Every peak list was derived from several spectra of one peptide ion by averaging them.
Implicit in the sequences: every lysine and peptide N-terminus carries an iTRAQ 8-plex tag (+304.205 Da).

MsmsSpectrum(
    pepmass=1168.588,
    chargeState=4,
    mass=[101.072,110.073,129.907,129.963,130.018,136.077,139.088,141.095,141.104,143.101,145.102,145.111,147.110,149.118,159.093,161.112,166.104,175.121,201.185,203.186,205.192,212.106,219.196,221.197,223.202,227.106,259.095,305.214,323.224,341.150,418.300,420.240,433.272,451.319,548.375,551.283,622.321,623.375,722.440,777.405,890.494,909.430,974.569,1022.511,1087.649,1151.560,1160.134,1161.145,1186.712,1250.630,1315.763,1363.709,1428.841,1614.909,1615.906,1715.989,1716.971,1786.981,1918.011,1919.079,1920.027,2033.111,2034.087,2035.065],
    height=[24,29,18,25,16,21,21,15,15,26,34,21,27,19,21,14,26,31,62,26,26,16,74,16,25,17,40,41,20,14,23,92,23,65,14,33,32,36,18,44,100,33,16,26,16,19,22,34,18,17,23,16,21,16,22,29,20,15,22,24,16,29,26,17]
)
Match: GETGQLPPPIQNMDQFWSPSEQYGVQQALSMSLVGDK (prob. 0.60)
Labelled peaks:
- 451.319: y1
- 623.375: y3
- 722.440: y4
- 777.405: b5
- 890.494: b6
- 101.072: imm. Q
- 136.077: imm. Y
- 159.093: imm. W
- 305.214: whole tag

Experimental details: The origin of the sample is Escherichia coli. Fragmented by HCD.